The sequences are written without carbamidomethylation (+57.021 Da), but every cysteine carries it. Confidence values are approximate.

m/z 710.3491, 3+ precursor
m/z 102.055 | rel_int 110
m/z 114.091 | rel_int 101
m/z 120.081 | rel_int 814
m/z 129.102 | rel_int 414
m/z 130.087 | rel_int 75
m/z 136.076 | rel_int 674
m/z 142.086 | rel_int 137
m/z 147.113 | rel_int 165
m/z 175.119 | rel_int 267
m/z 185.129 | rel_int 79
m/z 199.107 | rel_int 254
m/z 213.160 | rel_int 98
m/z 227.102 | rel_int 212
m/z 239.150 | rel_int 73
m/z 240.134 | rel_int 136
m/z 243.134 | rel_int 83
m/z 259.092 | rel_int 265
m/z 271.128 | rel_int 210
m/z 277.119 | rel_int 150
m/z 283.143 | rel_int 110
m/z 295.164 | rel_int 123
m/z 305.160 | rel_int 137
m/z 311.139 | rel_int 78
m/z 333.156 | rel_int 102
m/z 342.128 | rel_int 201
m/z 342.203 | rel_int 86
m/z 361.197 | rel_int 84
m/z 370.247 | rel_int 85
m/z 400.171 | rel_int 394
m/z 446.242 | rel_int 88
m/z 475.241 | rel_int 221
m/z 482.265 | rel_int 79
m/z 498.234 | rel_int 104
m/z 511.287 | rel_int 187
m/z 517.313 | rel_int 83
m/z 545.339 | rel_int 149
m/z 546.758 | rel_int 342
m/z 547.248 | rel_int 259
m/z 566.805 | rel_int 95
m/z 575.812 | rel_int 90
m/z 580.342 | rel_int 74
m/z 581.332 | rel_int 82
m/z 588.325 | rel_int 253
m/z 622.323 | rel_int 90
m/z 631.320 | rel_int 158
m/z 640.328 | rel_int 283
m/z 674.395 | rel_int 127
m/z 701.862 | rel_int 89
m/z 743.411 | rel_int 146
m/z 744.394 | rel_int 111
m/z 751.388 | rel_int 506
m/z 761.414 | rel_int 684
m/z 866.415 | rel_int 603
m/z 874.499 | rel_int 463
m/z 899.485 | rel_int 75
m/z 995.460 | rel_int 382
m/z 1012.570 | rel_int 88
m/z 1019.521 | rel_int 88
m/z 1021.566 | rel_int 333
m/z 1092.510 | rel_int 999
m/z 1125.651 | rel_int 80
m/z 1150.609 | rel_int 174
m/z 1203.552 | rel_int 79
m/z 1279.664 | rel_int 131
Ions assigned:
- y1 +R, 175.12
- y2 +W, 361.20
- y3 +N, 475.24
- y4 +L, 588.33
- y5 +Y, 751.39
- y6 +D, 866.42
- y7 +E, 995.46
- y7^2, 498.23
- y8 +P, 1092.51
- y8^2, 546.76
- b3 +QKL, 370.25
- b6 +EVY, 761.41
- y9-18, 1203.55
- b2-18, 239.15
- b2-17, 240.13
- b2-18^2, 120.08
- b4-17, 482.27
- b5-18, 580.34
- b5-17, 581.33
- b6-18, 743.41
- b6-17, 744.39
- b8-18, 1019.52
- EP-28 internal, 199.11
- EP internal, 227.10
- LE internal, 243.13
- FE internal, 277.12
- YF-28 internal, 283.14
- YF internal, 311.14
- PED internal, 342.13
- LEV internal, 342.20
- immonium E, 102.06
- immonium Y, 136.08
Match: QKLEVYFEPEDYLNWR (confident, 99%)
Modified residues: none
Molecular formula: C100H141N23O29
Explained intensity: 60%
Cleavages seen: 10 of 15
Stretches of unproven order: Q1-L3, E4-Y6, F7-E8

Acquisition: Fragmentation technique: HCD. Material: synthetic peptides.